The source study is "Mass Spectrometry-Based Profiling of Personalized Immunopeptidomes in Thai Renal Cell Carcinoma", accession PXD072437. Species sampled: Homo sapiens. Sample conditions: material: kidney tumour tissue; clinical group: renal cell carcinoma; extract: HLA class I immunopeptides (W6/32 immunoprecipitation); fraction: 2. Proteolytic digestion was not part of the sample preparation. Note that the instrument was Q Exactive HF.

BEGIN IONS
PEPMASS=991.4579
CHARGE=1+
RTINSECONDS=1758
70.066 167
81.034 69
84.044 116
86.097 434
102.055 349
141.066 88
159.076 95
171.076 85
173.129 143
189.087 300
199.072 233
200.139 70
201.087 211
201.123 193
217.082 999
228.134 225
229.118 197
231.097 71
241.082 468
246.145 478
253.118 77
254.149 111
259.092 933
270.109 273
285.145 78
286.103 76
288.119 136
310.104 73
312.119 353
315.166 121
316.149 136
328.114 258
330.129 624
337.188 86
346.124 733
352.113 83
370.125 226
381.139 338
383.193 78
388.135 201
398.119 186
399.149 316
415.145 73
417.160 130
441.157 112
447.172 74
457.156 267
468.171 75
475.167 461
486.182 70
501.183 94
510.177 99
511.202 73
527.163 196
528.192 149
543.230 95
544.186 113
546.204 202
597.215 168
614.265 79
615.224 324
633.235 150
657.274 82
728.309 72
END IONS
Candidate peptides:
- SEEEASINL (0.99)
PTMs: none
Monoisotopic mass: 990.4506 Da
Precursor error: +0.1 ppm
Bond coverage: 6 of 8
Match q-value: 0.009
Species: Homo sapiens
Residues whose order the peaks leave open: S1-E2, N8-L9
Marked peaks: immonium E-H2O 84.04, immonium L/I 86.10, immonium E 102.06, a2+ 189.09, b2+ 217.08, y2-H2O+ 228.13, y2+ 246.15, EAS-H2O internal 270.11, EAS internal 288.12, EEA-H2O internal 312.12, SIN internal 315.17, EEA internal 330.13, b3+ 346.12, EEE-H2O internal 370.13, EEE internal 388.14, EEAS internal 417.16, a4+ 447.17, b4-H2O+ 457.16, b4+ 475.17, b5-H2O+ 528.19, b5+ 546.20, b6-H2O+ 615.22, b6+ 633.24, b7-H2O+ 728.31